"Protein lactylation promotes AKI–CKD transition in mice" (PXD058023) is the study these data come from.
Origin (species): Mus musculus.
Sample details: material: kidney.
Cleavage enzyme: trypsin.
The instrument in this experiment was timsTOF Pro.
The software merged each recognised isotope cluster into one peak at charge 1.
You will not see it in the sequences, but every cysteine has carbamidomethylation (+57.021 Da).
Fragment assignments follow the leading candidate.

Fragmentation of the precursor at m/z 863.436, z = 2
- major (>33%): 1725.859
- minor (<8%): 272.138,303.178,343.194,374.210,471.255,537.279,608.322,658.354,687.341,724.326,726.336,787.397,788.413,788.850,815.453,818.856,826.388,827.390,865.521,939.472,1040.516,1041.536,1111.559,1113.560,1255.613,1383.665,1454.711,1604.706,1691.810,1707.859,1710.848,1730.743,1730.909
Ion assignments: 303.178 [y3], 343.194 [b3], 374.210 [y4], 471.255 [b5], 537.279 [y5], 608.322 [y6], 787.397 [b9], 826.388 [y8], 939.472 [y9], 1040.516 [y10], 1111.559 [y11], 1255.613 [y13], 1383.665 [y15], 1454.711 [y16], 1725.859 [precursor]
Candidates:
* AK[Lactyl]AGAGSATLSMAYAGAR	probable, 90%
PTMs: lactylation on K2
Bond coverage: 11 of 17
Protein match: Malate dehydrogenase, mitochondrial (Mdh2, P08249)
Position in protein: 240-257